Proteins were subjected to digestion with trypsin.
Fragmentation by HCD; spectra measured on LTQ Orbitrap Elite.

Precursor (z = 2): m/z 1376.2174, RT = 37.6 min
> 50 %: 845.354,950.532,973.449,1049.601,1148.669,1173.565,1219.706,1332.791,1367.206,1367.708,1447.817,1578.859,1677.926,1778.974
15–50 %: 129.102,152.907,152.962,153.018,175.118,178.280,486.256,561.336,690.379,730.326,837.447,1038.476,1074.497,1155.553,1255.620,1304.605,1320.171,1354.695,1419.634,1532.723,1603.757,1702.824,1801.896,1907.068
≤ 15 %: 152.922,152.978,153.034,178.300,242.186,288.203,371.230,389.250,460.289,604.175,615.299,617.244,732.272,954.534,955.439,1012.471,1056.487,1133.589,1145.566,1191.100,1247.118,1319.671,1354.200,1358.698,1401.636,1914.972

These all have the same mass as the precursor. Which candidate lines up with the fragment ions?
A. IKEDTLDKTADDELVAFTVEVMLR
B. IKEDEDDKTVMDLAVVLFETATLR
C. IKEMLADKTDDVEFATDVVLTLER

B, namely IKEDEDDKTVMDLAVVLFETATLR. Per candidate, the matched b and y ions number 9 for A, 37 for B and 7 for C.

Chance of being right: 0.90
Peak labels:
mz,ion
175.118,y_1
242.186,b_2
288.203,y_2
371.230,b_3
389.250,y_3
460.289,y_4
486.256,b_4
561.336,y_5
615.299,b_5
690.379,y_6
730.326,b_6
837.447,y_7
845.354,b_7
950.532,y_8
955.439,b_8-H2O
973.449,b_8
1049.601,y_9
1056.487,b_9-H2O
1074.497,b_9
1133.589,y_20²⁺
1145.566,a_10
1148.669,y_10
1155.553,b_10-H2O
1173.565,b_10
1191.100,y_21²⁺
1219.706,y_11
1247.118,y_22-NH3²⁺
1255.620,y_22²⁺
1304.605,b_11
1319.671,y_23²⁺
1320.171,y_23²⁺ isotope
1332.791,y_12
1367.206,prec-H2O²⁺
1367.708,prec-NH3²⁺
1419.634,b_12
1447.817,y_13
1532.723,b_13
1578.859,y_14
1603.757,b_14
1677.926,y_15
1702.824,b_15
1778.974,y_16
1801.896,b_16
1907.068,y_17
1914.972,b_17